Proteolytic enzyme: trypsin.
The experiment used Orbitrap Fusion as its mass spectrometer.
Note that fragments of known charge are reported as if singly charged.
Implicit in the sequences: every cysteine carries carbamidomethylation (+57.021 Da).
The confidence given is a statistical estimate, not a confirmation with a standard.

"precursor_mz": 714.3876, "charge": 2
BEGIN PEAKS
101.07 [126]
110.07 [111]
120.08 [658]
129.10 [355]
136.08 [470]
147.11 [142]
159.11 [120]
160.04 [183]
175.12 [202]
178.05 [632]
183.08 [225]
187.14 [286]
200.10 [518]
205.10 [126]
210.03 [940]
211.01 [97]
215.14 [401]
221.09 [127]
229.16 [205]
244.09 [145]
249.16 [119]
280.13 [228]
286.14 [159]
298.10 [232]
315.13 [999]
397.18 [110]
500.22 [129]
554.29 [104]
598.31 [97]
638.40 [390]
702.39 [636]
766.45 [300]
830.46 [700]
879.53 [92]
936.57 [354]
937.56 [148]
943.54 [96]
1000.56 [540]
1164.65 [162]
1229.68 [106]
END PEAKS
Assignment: AQDLGIQPM[+15.9949]AVIR
ID confidence: high
Mods: oxidation on M9 | Molecular formula: C61H106N18O19S | Theoretical neutral mass: 1426.7602 Da | Mass error: +0.3 ppm | Backbone bonds with an ion: 7 of 12 | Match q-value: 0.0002 | Neutral mass: 1426.761 Da | Residues the ladder does not order: A1-Q2, P8-I12
Fragment annotation:
315.13,b3
830.46,y7
702.39,y6
1000.56,y9
200.10,b2
638.40,y6-64
298.10,b3-17
183.08,b2-17
175.12,y1
286.14,DLG internal
101.07,immonium Q
598.31,b6
943.54,y8